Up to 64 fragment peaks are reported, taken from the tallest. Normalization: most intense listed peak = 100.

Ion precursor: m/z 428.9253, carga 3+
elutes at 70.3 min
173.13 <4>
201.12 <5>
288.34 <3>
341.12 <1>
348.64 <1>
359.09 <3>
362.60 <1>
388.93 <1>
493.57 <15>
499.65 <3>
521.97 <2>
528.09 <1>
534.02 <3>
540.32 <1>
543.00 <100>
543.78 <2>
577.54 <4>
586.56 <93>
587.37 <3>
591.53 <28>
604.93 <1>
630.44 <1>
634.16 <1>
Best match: LSVNNVLKEIR
Conf.: 0.99
Modified residues: none | Formula: C56H101N17O17 | Error: -1.6 ppm | Matched intensity: 83% | Bonds covered: 4 of 10 | Source protein: Transferrin receptor protein 1 (TFRC, A0AAA9U1C1) | Residues: 421-431 | Taxon: Bos taurus
Fragment ions: [(543.00, "y_9(2+)"), (586.56, "y_10(2+)"), (493.57, "y_8(2+)"), (201.12, "b_2"), (173.13, "a_2"), (577.54, "y_10-H2O(2+)"), (288.34, "y_2"), (534.02, "y_9-H2O(2+)"), (499.65, "b_9(2+)")]

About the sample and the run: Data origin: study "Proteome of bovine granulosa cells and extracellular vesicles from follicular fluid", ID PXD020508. The sample derives from Bos taurus. Conditions of this sample: material: follicular fluid extracellular vesicles; setting: small antral follicles 3-6 mm; extract: SDS-PAGE 10 bands, in-gel trypsin digest. The enzyme used for digestion was trypsin. Spectra from LTQ Orbitrap Velos. Fragment m/z values are accurate only to about 0.5.